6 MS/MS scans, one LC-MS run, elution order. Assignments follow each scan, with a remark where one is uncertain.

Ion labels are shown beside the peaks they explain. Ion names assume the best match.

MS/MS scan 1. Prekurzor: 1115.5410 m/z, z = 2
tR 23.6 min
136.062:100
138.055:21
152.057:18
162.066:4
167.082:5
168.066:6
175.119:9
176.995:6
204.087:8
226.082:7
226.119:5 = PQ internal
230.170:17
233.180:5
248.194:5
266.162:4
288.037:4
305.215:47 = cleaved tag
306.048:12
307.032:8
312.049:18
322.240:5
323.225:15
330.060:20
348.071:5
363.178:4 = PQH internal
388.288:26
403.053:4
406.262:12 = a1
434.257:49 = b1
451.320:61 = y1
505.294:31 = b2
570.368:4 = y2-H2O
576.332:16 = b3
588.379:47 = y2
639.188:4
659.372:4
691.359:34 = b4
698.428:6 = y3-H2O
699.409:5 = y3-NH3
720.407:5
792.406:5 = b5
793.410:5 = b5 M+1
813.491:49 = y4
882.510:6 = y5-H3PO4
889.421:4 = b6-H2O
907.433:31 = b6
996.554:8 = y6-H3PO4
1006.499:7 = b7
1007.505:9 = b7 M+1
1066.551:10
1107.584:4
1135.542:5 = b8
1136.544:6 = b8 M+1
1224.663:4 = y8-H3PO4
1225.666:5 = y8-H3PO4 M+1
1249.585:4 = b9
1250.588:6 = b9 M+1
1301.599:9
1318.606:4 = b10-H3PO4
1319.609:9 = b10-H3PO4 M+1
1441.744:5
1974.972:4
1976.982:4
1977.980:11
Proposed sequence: (tmtpro)-EAADTDVENS(ph)PQHK(tmtpro) picked at isotope +1
Reliability: 0.99
Other possibilities: nothing close
Theoretical neutral mass: 2228.0608 Da
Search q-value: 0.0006

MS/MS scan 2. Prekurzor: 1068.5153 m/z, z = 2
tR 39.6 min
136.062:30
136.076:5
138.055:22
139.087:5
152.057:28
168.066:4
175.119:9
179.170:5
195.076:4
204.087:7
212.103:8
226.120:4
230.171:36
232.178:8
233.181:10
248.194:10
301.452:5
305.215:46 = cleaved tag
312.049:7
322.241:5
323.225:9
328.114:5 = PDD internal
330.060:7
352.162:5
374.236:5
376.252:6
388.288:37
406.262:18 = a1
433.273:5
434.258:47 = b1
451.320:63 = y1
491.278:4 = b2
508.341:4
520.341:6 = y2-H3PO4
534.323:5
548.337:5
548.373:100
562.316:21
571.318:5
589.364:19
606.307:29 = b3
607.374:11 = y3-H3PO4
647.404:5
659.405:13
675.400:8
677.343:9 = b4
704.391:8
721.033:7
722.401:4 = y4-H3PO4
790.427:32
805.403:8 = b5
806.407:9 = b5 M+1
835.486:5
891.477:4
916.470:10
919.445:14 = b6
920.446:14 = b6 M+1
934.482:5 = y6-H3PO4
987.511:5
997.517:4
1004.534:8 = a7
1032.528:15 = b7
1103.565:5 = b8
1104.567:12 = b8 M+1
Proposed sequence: (tmtpro)-EGDAQNLAPDDSS(ph)K(tmtpro) picked at isotope +1
Reliability: 0.85
Other possibilities: (tmtpro)-EGDAQNLAPDDS(ph)SK(tmtpro) picked at isotope +1 (prob. 0.10)
Theoretical neutral mass: 2134.0077 Da

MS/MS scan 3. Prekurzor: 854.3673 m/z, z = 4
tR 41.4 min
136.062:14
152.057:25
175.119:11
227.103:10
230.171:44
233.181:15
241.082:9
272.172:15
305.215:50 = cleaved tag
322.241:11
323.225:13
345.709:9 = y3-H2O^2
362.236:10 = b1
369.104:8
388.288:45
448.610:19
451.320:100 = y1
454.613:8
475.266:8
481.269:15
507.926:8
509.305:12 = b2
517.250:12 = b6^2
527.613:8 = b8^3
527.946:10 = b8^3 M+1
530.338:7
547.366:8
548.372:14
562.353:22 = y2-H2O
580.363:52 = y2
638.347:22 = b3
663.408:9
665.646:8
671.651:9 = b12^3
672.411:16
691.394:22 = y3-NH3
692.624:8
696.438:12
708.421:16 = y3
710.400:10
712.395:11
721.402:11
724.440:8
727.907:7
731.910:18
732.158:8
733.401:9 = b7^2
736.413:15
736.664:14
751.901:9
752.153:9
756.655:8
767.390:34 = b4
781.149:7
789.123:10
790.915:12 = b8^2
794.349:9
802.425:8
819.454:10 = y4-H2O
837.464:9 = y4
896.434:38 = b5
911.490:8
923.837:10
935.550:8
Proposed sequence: (tmtpro)-GFEEEHK(tmtpro)DSDDDS(ph)S(ph)DDEQEK(tmtpro) picked at isotope +1
Reliability: 0.45
Other possibilities: (tmtpro)-GFEEEHK(tmtpro)DS(ph)DDDS(ph)SDDEQEK(tmtpro) picked at isotope +1 (prob. 0.30); (tmtpro)-GFEEEHK(tmtpro)DS(ph)DDDSS(ph)DDEQEK(tmtpro) picked at isotope +1 (prob. 0.25)

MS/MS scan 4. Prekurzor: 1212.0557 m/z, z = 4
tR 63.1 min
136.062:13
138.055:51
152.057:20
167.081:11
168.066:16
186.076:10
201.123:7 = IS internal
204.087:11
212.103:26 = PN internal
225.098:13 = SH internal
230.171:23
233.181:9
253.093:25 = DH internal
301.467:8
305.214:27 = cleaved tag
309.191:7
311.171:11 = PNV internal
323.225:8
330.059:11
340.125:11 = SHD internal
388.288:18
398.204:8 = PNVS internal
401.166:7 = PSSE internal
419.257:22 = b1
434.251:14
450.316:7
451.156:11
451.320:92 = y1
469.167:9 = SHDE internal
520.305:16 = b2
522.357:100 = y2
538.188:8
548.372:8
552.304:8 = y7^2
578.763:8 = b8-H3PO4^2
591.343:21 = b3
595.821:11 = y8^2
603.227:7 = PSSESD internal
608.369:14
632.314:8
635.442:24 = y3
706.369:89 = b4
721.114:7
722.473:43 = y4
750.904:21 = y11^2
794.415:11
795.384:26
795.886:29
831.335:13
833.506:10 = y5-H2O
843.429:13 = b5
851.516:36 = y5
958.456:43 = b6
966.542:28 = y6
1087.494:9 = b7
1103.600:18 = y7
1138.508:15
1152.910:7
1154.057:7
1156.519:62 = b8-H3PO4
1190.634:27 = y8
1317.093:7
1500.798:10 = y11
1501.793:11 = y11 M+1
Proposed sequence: (tmtpro)-NTADHDES(ph)PPRTPTGNAPSSESDIDISS(ph)PNVSHDESIAK(tmtpro) picked at isotope +2
Reliability: 0.20
Other possibilities: (tmtpro)-NTADHDES(ph)PPRT(ph)PTGNAPSSESDIDISSPNVSHDESIAK(tmtpro) picked at isotope +2 (prob. 0.20); (tmtpro)-NTADHDES(ph)PPRTPTGNAPSSES(ph)DIDISSPNVSHDESIAK(tmtpro) picked at isotope +2 (prob. 0.10); (tmtpro)-NTADHDES(ph)PPRTPTGNAPSSESDIDIS(ph)SPNVSHDESIAK(tmtpro) picked at isotope +2 (prob. 0.10)

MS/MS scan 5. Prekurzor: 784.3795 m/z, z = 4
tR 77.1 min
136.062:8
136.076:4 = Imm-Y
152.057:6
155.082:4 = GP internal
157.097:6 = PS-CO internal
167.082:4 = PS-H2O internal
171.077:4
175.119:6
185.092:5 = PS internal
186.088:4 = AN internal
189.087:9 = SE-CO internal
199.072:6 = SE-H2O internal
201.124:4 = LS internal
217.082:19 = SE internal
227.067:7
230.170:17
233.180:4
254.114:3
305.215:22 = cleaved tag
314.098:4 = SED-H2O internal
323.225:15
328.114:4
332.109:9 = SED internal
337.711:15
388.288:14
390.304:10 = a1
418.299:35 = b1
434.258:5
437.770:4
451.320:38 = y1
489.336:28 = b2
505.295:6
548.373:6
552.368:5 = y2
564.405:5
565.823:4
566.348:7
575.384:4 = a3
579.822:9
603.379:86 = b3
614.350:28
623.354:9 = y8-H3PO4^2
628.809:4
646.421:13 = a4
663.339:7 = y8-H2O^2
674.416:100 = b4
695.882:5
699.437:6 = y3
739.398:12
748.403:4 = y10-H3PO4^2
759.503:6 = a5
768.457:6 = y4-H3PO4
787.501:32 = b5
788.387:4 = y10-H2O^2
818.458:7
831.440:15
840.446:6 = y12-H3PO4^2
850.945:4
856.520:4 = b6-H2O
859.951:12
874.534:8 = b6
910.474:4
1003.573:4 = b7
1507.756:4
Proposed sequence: (tmtpro)-LANALSEDT(ph)GPSSYPSHRS(ph)FTK(tmtpro) picked at isotope +1
Reliability: 0.55
Other possibilities: (tmtpro)-LANALSEDTGPSSY(ph)PSHRS(ph)FTK(tmtpro) picked at isotope +1 (prob. 0.10); (tmtpro)-LANALSEDTGPSSYPS(ph)HRS(ph)FTK(tmtpro) picked at isotope +1 (prob. 0.10); (tmtpro)-LANALSEDT(ph)GPSSYPS(ph)HRSFTK(tmtpro) picked at isotope +1 (prob. 0.05)

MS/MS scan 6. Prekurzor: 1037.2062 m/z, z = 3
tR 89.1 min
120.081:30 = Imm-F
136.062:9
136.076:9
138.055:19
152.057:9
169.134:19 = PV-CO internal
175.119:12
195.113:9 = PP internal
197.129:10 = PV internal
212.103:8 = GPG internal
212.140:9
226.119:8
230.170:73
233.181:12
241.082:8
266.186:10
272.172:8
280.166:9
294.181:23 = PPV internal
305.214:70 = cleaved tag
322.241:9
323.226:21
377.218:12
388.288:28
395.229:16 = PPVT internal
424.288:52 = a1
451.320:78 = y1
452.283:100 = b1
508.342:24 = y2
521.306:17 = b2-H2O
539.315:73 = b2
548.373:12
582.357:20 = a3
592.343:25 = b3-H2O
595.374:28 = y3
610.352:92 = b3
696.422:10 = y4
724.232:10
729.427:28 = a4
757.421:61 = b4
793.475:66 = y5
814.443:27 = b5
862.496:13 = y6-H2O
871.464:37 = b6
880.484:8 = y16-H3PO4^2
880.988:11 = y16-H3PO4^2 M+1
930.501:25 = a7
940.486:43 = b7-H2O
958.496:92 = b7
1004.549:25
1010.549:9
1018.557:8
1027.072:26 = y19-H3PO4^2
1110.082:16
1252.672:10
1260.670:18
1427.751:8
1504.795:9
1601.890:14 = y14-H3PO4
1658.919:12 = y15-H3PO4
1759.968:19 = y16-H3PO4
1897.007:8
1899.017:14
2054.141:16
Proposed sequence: (tmtpro)-FSAFGGSPPVTGPGSAS(ph)ALRSPTSGK(tmtpro) picked at isotope +1
Reliability: 0.40
Other possibilities: (tmtpro)-FSAFGGSPPVTGPGS(ph)ASALRSPTSGK(tmtpro) picked at isotope +1 (prob. 0.30); (tmtpro)-FSAFGGSPPVTGPGSASALRS(ph)PTSGK(tmtpro) picked at isotope +1 (prob. 0.25)

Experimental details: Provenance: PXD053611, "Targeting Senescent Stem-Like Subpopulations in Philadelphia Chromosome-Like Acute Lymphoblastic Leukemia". In terms of species, the sample is from Mus musculus. The study looks for mechanisms of therapeutic escape in CRLF2-rearranged Ph-like acute lymphoblastic leukemia patient-derived xenografts treated in vivo with the JAK inhibitor ruxolitinib. Leukemia cells harvested at five treatment timepoints from two xenograft models were combined in one TMT16 phosphoproteomics pool. The pool was fractionated, and each run is one fraction. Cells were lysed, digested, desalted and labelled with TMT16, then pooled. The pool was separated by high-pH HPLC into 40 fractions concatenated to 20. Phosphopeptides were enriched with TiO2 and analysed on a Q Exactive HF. The sample: run type: fraction series; material: leukemia cells from xenograft; health: CRLF2-rearranged Ph-like B-cell acute lymphoblastic leukemia; treatment: ruxolitinib in vivo; extract: TiO2 phosphopeptide enrichment; mixed channels: ruxolitinib 0, 3, 7, 28, 56 days in two xenograft models; fraction: 10. Protease for the digest: trypsin. Run on Q Exactive HF, fragmented with HCD.